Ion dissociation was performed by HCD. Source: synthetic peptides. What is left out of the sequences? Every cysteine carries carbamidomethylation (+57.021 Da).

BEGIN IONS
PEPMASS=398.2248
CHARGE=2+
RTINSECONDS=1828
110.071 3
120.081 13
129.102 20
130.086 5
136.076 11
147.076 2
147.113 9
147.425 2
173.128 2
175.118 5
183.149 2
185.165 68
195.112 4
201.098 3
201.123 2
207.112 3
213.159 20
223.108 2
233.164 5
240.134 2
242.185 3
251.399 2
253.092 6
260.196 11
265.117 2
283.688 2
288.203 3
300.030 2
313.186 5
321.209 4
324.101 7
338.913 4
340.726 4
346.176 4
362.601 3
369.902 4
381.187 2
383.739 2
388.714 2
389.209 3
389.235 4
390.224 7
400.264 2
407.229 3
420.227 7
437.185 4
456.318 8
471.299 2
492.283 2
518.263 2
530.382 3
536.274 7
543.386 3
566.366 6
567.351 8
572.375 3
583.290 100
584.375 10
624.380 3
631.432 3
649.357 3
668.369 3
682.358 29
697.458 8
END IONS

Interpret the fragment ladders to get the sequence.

The precursor's neutral mass is 794.435 Da, given m/z 398.2248 and charge 2+.

y series, C-terminal residue first, counted from water plus a proton (19.018):
y1 147.113: +128.095 = K
y2 260.196: +113.083 = L/I
y3 420.227: +160.031 = C(+57.02)
y4 583.290: +163.063 = Y
y5 682.358: +99.068 = V
Between the last y ion and the whole peptide (MH+): 113.08 = L/I

This spectrum was matched to LVYCLK, which has a computed mass of 794.436 Da. These steps cannot tell L from I.

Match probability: 0.99
Peaks accounted for: 129.102 y1-H2O, 130.086 y1-NH3, 136.076 immonium Y, 147.113 y1, 185.165 a2, 213.159 b2, 242.185 y2-H2O, 260.196 y2, 324.101 int(YC), 420.227 y3, 437.185 int(YCL), 583.290 y4, 682.358 y5